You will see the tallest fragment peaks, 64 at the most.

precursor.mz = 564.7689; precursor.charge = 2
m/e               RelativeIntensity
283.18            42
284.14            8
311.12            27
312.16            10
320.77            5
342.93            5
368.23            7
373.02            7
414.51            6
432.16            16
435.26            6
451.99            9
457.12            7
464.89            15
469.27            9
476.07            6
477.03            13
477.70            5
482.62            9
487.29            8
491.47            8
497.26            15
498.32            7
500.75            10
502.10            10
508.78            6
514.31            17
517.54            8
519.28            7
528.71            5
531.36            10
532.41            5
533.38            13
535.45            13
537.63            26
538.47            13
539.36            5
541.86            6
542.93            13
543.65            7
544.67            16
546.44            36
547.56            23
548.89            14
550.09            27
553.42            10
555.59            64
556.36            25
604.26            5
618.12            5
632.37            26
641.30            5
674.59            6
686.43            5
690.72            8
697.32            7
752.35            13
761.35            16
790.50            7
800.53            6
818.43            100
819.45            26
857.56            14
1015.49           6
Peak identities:
y3 +QER: 432.16
y4 +V: 531.36
y5 +T: 632.37
y6 +E: 761.35
y7 +G: 818.43
b2 +FY: 311.12
b3 +G: 368.23
b4 +E: 497.26
b6 +TV: 697.32
y4-NH3: 514.31
a2: 283.18
precursor-H2O 2+: 555.59
b4 isotope: 498.32
y7 isotope: 819.45
Candidate: FYGETVQER
Conf.: very strong
Modified residues: none
Molecular formula: C50H73N13O17
Mass error: -1.3 ppm
Share of listed intensity explained: 42%
Cleavages seen: 5 of 8
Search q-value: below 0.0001
From protein: Complex I assembly factor TIMMDC1, mitochondrial (TIMMDC1, A0A8I3RZG0)
Position in protein: 206-214
Organism: Canis lupus
Observed mass: 1127.523 Da

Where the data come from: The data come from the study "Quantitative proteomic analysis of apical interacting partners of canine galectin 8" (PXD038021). The sample originates from Canis lupus familiaris. The sample: treatment: GST-galectin 8 pull-down; extract: apical biotinylation and two-step affinity purification. The digesting enzyme was trypsin. The mass spectrometer used was LTQ Orbitrap Elite, with CID as the fragmentation method. Low-resolution MS/MS; allow 0.5 m/z on fragment masses.